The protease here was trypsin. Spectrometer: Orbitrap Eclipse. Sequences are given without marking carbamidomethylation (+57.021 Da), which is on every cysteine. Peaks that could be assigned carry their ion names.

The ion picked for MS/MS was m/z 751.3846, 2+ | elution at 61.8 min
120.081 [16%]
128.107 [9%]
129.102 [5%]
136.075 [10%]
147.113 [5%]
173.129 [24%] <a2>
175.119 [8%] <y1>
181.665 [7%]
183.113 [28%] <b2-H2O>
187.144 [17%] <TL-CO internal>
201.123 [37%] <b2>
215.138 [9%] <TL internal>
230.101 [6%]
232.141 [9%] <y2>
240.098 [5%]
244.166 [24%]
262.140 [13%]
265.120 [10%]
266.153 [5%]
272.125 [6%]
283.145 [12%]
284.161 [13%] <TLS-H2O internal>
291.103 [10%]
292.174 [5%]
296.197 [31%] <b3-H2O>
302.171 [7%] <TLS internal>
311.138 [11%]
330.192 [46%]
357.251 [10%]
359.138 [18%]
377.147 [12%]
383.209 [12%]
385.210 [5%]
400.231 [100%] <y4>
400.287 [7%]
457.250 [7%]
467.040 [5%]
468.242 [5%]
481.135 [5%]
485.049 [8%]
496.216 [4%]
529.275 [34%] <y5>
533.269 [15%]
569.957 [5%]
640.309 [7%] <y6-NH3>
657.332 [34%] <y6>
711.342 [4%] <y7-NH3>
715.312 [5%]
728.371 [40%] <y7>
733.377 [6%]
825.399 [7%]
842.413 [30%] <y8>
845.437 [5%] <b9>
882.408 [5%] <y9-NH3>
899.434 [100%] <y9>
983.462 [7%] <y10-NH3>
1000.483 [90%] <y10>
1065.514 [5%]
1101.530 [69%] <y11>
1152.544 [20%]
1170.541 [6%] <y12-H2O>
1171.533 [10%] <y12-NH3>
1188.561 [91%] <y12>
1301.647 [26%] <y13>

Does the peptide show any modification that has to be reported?
No, nothing to report.

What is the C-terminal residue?
Residue: arginine (R).

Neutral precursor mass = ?
First m/z − 1.00728, then × 2: 1500.755 Da.

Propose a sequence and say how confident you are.
* VTLSTTGNAQEPAGR, 0.99

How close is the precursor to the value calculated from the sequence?
Using the theoretical m/z of 751.3839, one obtains an error of +0.9 ppm.

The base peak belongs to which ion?
At m/z 899.434: y9, corresponding to the last 9 residues (GNAQEPAGR), charge 1+.